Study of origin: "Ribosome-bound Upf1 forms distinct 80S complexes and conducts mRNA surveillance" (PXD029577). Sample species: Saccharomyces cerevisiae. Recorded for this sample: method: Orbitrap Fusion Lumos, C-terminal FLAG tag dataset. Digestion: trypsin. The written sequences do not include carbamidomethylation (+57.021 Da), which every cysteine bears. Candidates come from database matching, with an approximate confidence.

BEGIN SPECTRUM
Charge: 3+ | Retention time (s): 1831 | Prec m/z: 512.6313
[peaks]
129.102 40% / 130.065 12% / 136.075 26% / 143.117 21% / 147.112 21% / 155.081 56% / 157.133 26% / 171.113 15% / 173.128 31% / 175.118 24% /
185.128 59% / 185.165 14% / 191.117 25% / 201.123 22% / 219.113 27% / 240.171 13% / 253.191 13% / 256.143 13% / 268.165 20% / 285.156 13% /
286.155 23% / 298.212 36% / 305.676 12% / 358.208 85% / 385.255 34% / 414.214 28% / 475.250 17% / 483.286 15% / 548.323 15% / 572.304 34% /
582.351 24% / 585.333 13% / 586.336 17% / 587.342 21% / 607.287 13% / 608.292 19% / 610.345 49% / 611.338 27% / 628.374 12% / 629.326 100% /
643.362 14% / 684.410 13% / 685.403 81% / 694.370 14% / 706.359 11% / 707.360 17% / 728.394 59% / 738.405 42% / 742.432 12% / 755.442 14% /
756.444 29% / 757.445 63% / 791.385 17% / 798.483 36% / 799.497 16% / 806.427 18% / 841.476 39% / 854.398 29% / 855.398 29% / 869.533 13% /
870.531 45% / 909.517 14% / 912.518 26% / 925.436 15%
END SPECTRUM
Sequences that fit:
1. RAPWVQLGDKPIR (prob. 99%)
Elemental formula: C70H114N22O17
Calculated mass: 1534.8732 Da
Precursor error: -0.8 ppm
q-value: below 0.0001
Species: Saccharomyces cerevisiae
Labelled peaks: 175.118 = y1, 256.143 = b4++, 305.676 = b5++, 385.255 = y3, 582.351 = a5, 610.345 = b5, 628.374 = y5, 685.403 = y6, 738.405 = b6, 798.483 = y7, 909.517 = y8-NH3
Probably co-isolated: GPLAVNIPNK, 2+, precursor 511.80. Ions: 147.112 = y1, 155.081 = b2, 268.165 = b3, 358.208 = y3, 585.333 = y5, 755.442 = y7